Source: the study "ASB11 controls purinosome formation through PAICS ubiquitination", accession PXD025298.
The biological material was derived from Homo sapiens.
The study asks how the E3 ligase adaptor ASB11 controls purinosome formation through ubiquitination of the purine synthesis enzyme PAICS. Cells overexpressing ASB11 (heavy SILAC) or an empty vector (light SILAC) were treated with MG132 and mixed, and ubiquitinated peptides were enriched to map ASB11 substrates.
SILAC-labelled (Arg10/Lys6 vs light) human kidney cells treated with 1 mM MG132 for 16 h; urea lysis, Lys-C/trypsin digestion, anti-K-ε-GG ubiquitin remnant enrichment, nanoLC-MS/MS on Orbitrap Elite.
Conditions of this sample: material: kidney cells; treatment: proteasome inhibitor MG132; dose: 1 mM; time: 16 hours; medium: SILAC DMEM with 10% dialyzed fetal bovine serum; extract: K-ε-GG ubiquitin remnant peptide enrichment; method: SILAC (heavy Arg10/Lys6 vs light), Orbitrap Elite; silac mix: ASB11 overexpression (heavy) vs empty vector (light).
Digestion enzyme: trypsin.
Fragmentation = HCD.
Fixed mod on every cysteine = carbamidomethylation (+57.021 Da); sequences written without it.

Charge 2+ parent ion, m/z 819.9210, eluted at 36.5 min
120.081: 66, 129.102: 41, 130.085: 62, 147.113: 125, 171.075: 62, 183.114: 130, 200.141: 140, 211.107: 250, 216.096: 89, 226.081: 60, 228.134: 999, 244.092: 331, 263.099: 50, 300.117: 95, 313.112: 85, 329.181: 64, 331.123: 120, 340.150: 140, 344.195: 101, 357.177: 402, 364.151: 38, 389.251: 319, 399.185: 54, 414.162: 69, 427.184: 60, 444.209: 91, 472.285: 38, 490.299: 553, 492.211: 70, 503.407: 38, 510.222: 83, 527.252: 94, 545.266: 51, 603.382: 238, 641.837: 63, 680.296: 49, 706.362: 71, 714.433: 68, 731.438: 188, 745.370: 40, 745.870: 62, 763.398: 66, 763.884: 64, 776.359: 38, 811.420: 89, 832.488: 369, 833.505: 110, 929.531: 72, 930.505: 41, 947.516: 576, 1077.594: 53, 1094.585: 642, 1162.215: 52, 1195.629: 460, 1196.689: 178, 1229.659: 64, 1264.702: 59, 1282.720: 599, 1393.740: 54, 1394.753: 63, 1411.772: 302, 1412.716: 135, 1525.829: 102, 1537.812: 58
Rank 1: LNESTFDTQITK[GG]K
Probability correct: 99%
Elemental formula: C70H115N19O26
Calculated monoisotopic mass: 1637.8261 Da
Share of listed intensity explained: 71%
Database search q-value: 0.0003
Source protein: DNA-dependent protein kinase catalytic subunit (PRKDC, P78527)
Taxon: Homo sapiens
Order not fixed by the main ion series: L1-N2
Fragment ions:
mz,ion
147.113,y1
389.251,y2
490.299,y3
603.382,y4
731.438,y5
832.488,y6
947.516,y7
1094.585,y8
1195.629,y9
641.837,y10^2
706.362,y11^2
228.134,b2
357.177,b3
444.209,b4
129.102,y1-H2O
130.085,y1-NH3
472.285,y3-H2O
211.107,b2-NH3
340.150,b3-NH3
427.184,b4-NH3
527.252,b5-H2O
200.141,a2
329.181,a3
216.096,int. NE-CO
226.081,int. NE-H2O
244.092,int. NE
263.099,int. FD
313.112,int. NES-H2O
331.123,int. NES
344.195,int. TK[GG]
364.151,int. TFD
492.211,int. FDTQ
120.081,imm. F
833.505,y6 M+1